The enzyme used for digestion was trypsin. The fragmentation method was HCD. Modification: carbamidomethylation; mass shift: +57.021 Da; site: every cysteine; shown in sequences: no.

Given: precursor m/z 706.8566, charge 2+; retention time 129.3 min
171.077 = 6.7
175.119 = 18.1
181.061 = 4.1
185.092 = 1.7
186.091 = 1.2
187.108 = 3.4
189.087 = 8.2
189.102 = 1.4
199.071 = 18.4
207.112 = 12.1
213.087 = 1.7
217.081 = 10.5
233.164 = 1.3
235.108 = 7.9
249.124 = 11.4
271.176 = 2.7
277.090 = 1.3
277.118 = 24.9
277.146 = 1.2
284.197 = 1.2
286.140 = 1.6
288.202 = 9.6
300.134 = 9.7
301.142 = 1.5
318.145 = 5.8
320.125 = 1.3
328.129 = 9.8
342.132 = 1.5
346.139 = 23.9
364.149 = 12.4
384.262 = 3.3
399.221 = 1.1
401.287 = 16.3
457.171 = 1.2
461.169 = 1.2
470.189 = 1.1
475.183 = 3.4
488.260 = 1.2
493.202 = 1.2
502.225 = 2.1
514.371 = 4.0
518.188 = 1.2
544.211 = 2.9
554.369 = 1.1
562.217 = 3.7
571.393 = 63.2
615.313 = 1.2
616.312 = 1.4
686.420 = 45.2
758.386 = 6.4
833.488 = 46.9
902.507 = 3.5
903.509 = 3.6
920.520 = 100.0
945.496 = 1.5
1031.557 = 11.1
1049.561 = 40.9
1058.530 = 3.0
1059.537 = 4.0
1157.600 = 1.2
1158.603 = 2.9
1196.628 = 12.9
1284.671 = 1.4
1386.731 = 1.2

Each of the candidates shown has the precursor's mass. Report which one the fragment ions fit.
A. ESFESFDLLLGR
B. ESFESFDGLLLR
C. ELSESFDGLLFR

Chosen: B (ESFESFDGLLLR). Matched b and y ion counts: 10 for A, 12 for B and 1 for C.

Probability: 0.99
Peak labels:
y(8): 920.52
y(5): 571.39
y(7): 833.49
y(6): 686.42
y(9): 1049.56
int(FE): 277.12
b(3)-H2O: 346.14
b(2)-H2O: 199.07
y(1): 175.12
y(3): 401.29
y(10): 1196.63
b(3): 364.15
int(SF-CO): 207.11
int(FE-CO): 249.12
y(9)-H2O: 1031.56
b(2): 217.08
y(2): 288.20
a(2): 189.09
int(SF): 235.11
y(4): 514.37
b(5)-H2O: 562.22
y(8)-H2O isotope: 903.51
y(8)-H2O: 902.51
b(4)-H2O: 475.18
y(3)-NH3: 384.26
y(2)-NH3: 271.18
int(DGL): 286.14
int(FDG): 320.13
int(GLL): 284.20
int(DGLL): 399.22
y(5)-NH3: 554.37